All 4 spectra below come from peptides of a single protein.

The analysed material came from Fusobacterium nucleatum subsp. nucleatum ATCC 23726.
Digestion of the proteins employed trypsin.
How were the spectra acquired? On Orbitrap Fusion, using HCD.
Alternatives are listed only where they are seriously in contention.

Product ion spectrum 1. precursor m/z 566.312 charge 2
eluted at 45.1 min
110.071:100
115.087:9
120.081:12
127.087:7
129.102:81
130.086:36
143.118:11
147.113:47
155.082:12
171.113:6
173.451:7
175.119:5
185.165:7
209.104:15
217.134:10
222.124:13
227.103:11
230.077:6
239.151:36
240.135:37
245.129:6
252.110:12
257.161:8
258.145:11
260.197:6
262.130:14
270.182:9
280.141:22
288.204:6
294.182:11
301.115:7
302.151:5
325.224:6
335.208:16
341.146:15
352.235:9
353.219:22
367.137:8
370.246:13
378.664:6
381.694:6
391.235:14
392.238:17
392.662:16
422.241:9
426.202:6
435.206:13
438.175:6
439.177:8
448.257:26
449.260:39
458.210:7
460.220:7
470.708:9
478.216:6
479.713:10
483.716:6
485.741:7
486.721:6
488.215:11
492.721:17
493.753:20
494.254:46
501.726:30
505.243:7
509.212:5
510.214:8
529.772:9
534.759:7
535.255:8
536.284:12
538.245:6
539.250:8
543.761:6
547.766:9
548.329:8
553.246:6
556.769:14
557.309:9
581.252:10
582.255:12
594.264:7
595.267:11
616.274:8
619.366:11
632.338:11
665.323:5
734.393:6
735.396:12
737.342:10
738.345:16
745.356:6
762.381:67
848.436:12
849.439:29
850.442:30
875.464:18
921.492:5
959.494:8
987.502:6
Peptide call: QKLPENFQK (very strong, 99%)
Fragment ions: 147.11 is y1+ | 422.24 is y3+ | 536.28 is y4+ | 665.32 is y5+ | 762.38 is y6+ | 381.69 is y6++ | 875.46 is y7+ | 257.16 is b2+ | 370.25 is b3+ | 129.10 is y1-H2O+ | 130.09 is y1-NH3+ | 258.15 is y2-NH3+ | 745.36 is y6-NH3+ | 239.15 is b2-H2O+ | 240.14 is b2-NH3+ | 352.24 is b3-H2O+ | 353.22 is b3-NH3+ | 557.31 is p-H2O++ | 341.15 is internal PEN | 488.22 is internal PENF | 616.27 is internal PENFQ | 120.08 is immonium F

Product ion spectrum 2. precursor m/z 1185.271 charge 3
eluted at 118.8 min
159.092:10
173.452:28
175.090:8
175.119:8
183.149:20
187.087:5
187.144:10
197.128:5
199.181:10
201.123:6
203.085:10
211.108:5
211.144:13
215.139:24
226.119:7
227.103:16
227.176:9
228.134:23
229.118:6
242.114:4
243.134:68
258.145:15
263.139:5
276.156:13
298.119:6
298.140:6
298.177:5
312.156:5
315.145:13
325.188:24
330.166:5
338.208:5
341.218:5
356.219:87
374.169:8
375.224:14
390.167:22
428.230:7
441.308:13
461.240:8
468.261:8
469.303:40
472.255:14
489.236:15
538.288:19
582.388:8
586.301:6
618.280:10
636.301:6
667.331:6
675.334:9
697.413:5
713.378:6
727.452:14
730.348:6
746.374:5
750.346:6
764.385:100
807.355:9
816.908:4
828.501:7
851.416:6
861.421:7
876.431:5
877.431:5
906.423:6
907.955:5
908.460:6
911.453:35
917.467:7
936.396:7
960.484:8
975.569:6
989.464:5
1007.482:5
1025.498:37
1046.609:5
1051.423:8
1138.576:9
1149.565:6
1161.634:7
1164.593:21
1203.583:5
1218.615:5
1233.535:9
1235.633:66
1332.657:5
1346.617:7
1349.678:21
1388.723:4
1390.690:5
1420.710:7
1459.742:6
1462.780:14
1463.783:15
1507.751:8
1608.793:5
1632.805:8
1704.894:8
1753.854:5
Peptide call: IELLIDEGTFKEEDVTLTSANPINFPEYVEK (very strong, 99%)
Fragment ions: 276.16 is y2+ | 375.22 is y3+ | 538.29 is y4+ | 667.33 is y5+ | 764.39 is y6+ | 911.45 is y7+ | 1025.50 is y8+ | 1138.58 is y9+ | 1235.63 is y10+ | 1349.68 is y11+ | 1420.71 is y12+ | 1507.75 is y13+ | 1608.79 is y14+ | 243.13 is b2+ | 356.22 is b3+ | 469.30 is b4+ | 582.39 is b5+ | 697.41 is b6+ | 1388.72 is b12+ | 1632.81 is b14+ | 816.91 is b14++ | 258.15 is y2-H2O+ | 746.37 is y6-H2O+ | 1007.48 is y8-H2O+ | 1218.62 is y10-NH3+ | 1332.66 is y11-NH3+ | 1203.58 is y21-NH3++ | 338.21 is b3-H2O+ | 907.96 is b16-H2O++ | 215.14 is a2+ | 441.31 is a4+ | 183.15 is internal PI-CO | 199.18 is internal LL-CO | 201.12 is internal VT | 211.14 is internal PI | 227.10 is internal PE | 227.18 is internal LL | 228.13 is internal IN | 229.12 is internal ID | 263.14 is internal YV | 325.19 is internal NPI | 374.17 is internal FPE | 390.17 is internal PEY | 472.26 is internal PINF | 489.24 is internal PEYV | 618.28 is internal PEYVE | 908.46 is b16-H2O++ M+1

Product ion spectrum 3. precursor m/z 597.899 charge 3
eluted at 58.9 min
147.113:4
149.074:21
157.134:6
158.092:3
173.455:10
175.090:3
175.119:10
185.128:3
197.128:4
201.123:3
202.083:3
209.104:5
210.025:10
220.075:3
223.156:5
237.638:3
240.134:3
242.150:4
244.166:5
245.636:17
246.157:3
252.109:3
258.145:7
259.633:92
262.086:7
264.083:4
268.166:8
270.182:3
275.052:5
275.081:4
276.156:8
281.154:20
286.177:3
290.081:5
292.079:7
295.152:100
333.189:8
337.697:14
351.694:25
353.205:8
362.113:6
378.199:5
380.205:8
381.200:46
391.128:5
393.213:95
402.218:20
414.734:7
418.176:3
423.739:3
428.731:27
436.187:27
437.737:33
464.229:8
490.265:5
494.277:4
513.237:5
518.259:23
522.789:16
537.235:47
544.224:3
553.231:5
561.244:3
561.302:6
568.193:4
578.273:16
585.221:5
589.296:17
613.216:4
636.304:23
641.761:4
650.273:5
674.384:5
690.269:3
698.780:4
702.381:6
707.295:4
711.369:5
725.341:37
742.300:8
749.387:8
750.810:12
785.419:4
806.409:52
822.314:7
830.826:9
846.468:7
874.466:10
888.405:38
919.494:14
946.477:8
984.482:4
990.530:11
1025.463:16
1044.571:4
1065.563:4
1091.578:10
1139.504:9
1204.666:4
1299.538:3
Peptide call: MC[+57.0215]SNC[+57.0215]NHYFNMSAR (very strong, 99%)
Fragment ions: 175.12 is y1+ | 246.16 is y2+ | 333.19 is y3+ | 464.23 is y4+ | 578.27 is y5+ | 725.34 is y6+ | 888.41 is y7+ | 1025.46 is y8+ | 513.24 is y8++ | 1139.50 is y9+ | 1299.54 is y10+ | 650.27 is y10++ | 707.30 is y11++ | 750.81 is y12++ | 830.83 is y13++ | 292.08 is b2+ | 158.09 is y1-NH3+ | 561.24 is y5-NH3+ | 641.76 is y10-NH3++ | 698.78 is y11-NH3++ | 742.30 is y12-NH3++ | 822.31 is y13-NH3++ | 264.08 is a2+
Apparently also in the isolation window: RSHHALTAIGLVTC[+57.0215]EK/3 at m/z 598.32, with 147.11 is y1+ | 276.16 is y2+ | 381.20 is b3+ | 436.19 is y3+ | 518.26 is b4+ | 537.24 is y4+ | 589.30 is b5+ | 636.30 is y5+ | 702.38 is b6+ | 749.39 is y6+ | 806.41 is y7+ | 874.47 is b8+ | 919.49 is y8+ | 990.53 is y9+ | 1044.57 is b10+ | 1091.58 is y10+ | 1204.67 is y11+

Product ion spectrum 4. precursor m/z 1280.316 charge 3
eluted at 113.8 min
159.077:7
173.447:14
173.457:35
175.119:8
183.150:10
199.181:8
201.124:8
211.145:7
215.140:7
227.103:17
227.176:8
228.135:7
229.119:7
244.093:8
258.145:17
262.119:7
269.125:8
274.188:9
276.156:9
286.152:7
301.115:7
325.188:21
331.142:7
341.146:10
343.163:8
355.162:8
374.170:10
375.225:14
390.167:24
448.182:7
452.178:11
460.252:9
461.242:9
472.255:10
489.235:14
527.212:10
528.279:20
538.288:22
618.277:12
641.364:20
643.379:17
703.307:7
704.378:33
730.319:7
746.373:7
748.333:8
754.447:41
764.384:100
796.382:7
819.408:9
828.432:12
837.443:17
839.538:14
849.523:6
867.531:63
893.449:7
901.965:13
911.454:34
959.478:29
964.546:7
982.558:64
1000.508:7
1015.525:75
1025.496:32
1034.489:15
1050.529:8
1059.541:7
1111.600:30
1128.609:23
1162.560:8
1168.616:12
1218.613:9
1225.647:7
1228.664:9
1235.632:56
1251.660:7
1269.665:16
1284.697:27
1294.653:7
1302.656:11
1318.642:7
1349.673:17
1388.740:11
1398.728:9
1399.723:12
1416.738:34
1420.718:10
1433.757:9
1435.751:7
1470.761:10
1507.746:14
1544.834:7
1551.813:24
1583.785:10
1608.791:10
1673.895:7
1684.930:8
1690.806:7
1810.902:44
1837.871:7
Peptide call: ERIELLIDEGTFKEEDVTLTSANPINFPEYVEK (very strong, 99%)
Fragment ions: 276.16 is y2+ | 375.23 is y3+ | 538.29 is y4+ | 764.38 is y6+ | 911.45 is y7+ | 1025.50 is y8+ | 1235.63 is y10+ | 1349.67 is y11+ | 1420.72 is y12+ | 1507.75 is y13+ | 1608.79 is y14+ | 286.15 is b2+ | 528.28 is b4+ | 641.36 is b5+ | 754.45 is b6+ | 867.53 is b7+ | 982.56 is b8+ | 1111.60 is b9+ | 1168.62 is b10+ | 1269.67 is b11+ | 1416.74 is b12+ | 1544.83 is b13+ | 837.44 is b14++ | 901.97 is b15++ | 959.48 is b16++ | 1059.54 is b18++ | 1302.66 is b23++ | 258.15 is y2-H2O+ | 746.37 is y6-H2O+ | 893.45 is y7-H2O+ | 1218.61 is y10-NH3+ | 796.38 is y14-NH3++ | 269.13 is b2-NH3+ | 849.52 is b7-H2O+ | 964.55 is b8-H2O+ | 1251.66 is b11-H2O+ | 1398.73 is b12-H2O+ | 1399.72 is b12-NH3+ | 828.43 is b14-H2O++ | 1050.53 is b18-H2O++ | 839.54 is a7+ | 1388.74 is a12+ | 159.08 is internal GT | 183.15 is internal PI-CO | 199.18 is internal LL-CO | 201.12 is internal VT | 211.15 is internal PI | 215.14 is internal TL | 227.10 is internal PE | 227.18 is internal LL | 228.14 is internal IN | 229.12 is internal ID | 262.12 is internal NF | 325.19 is internal NPI | 374.17 is internal FPE | 390.17 is internal PEY | 472.26 is internal PINF | 489.24 is internal PEYV | 618.28 is internal PEYVE

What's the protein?
Acetyl-coenzyme A carboxylase carboxyl transferase subunit beta (accD, Q8RGA0).

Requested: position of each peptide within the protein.
MCSNCNHYFNMSAR (74-87), ERIELLIDEGTFKEEDVTLTSANPINFPEYVEK (88-120), IELLIDEGTFKEEDVTLTSANPINFPEYVEK (90-120), QKLPENFQK (265-273).

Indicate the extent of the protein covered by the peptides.
18% of the protein: 56 of 304 residues.